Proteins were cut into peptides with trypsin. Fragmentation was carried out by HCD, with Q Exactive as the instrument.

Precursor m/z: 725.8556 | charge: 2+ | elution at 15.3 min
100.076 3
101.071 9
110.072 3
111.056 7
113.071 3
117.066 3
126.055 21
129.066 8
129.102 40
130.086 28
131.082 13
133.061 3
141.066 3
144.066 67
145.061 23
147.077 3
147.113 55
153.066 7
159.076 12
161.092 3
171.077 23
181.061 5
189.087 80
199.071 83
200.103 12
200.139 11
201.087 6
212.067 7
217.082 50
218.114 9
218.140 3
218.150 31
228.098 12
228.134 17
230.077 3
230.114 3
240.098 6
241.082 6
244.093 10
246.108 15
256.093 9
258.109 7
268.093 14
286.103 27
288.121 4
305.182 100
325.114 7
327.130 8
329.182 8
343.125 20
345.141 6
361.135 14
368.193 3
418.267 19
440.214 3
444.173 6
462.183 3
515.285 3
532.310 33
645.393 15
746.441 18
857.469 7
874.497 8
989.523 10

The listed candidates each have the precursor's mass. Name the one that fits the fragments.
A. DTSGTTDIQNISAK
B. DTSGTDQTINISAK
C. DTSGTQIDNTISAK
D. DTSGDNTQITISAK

It's B: DTSGTDQTINISAK. Matches among the b and y ions: 9 for A, 12 for B, 8 for C and 6 for D.

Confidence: 99%
Peak annotations:
m/z 305.18: y3
m/z 199.07: b2-H2O
m/z 189.09: a2
m/z 147.11: y1
m/z 217.08: b2
m/z 129.10: y1-H2O
m/z 532.31: y5
m/z 218.15: y2
m/z 130.09: y1-NH3
m/z 286.10: b3-H2O
m/z 145.06: int. SG
m/z 343.13: b4-H2O
m/z 418.27: y4
m/z 746.44: y7
m/z 228.13: int. IN
m/z 645.39: y6
m/z 246.11: int. TSG
m/z 361.14: b4
m/z 131.08: int. GT-CO
m/z 228.10: int. TSG-H2O
m/z 159.08: int. GT
m/z 200.14: y2-H2O
m/z 244.09: int. DQ
m/z 989.52: y9
m/z 101.07: Imm-Q
m/z 327.13: int. TDQ-H2O
m/z 329.18: int. TIN
m/z 874.50: y8
m/z 857.47: y8-NH3
m/z 444.17: b5-H2O
m/z 345.14: int. TDQ
m/z 117.07: int. SG-CO
m/z 230.11: int. QT
m/z 141.07: int. GT-H2O
m/z 462.18: b5
m/z 515.29: y5-NH3